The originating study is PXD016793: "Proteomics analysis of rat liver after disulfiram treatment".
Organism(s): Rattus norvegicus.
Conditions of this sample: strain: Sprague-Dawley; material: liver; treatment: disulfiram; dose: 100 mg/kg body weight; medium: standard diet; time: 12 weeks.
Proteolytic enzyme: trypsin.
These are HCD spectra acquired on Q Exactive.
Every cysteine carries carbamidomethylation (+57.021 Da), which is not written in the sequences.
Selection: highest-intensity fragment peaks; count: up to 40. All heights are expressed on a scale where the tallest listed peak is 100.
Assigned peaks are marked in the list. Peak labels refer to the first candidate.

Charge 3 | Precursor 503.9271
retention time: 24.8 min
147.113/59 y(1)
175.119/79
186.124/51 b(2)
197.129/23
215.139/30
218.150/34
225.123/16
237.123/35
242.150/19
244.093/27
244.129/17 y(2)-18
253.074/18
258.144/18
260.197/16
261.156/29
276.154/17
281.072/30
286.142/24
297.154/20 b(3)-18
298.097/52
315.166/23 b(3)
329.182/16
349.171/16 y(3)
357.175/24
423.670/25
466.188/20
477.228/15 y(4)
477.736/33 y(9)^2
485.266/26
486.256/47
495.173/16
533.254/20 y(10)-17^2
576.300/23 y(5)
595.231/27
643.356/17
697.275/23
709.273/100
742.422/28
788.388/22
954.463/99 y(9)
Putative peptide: GKELQPGSHVQSDK
Probability correct: 99%
Share of listed intensity explained: 30%
Bond coverage: 7 of 13
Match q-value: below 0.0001